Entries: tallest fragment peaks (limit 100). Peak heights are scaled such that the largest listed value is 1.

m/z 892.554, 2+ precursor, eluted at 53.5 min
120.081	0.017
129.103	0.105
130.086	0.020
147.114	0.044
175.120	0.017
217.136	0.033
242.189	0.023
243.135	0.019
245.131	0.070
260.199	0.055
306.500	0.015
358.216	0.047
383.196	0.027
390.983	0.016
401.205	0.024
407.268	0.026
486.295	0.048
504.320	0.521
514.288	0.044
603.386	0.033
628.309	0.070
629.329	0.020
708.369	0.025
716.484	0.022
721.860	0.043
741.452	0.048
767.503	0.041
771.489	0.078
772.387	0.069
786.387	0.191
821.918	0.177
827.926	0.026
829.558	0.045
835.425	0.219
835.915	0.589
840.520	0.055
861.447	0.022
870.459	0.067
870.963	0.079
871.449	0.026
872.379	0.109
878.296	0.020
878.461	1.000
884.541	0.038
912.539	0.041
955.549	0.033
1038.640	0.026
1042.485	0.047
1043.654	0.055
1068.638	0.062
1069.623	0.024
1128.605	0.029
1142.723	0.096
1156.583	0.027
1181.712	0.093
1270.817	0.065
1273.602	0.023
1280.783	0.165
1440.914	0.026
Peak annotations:
| m/z | ion |
|---|---|
| 120.081 | imm F |
| 129.103 | y(1)-18 |
| 130.086 | y(1)-17 |
| 147.114 | y(1) |
| 242.189 | y(2)-18 |
| 243.135 | b(2) |
| 260.199 | y(2) |
| 358.216 | int. PFL |
| 383.196 | b(4)-18 |
| 401.205 | b(4) |
| 407.268 | y(3) |
| 486.295 | a(5) |
| 504.320 | y(4) |
| 514.288 | b(5) |
| 603.386 | y(5) |
| 741.452 | b(7) |
| 771.489 | y(14)^2 |
| 829.558 | y(7) |
| 840.520 | b(8) |
| 955.549 | b(9) |
| 1043.654 | y(9) |
| 1068.638 | b(10) |
| 1142.723 | y(10) |
| 1181.712 | b(11) |
| 1270.817 | y(11) |
| 1280.783 | b(12) |
| 1440.914 | y(13) |
Rank 1: LETGLKVVDLLVPFLK
How sure: very high
Modified residues: none; Monoisotopic mass: 1783.0859 Da; Explained intensity: 37%; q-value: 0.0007; Cleavage: one end was not made by the enzyme; Order taken from the database: L1-E2

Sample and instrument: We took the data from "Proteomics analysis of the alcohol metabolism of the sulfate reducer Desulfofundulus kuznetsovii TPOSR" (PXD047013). The biological source of the sample is Desulfofundulus sp. TPOSR. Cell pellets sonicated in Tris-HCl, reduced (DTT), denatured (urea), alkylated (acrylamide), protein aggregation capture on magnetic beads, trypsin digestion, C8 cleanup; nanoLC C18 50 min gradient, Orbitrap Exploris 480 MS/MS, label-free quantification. Sample conditions: strain: TPOSR (DSM 110707); genome: GCF_011393055.1; material: cells; treatment: lactate (20 mM) as electron donor; time: mid-exponential phase. The protease here was trypsin. Fragmentation: HCD; instrument: Orbitrap Exploris 480.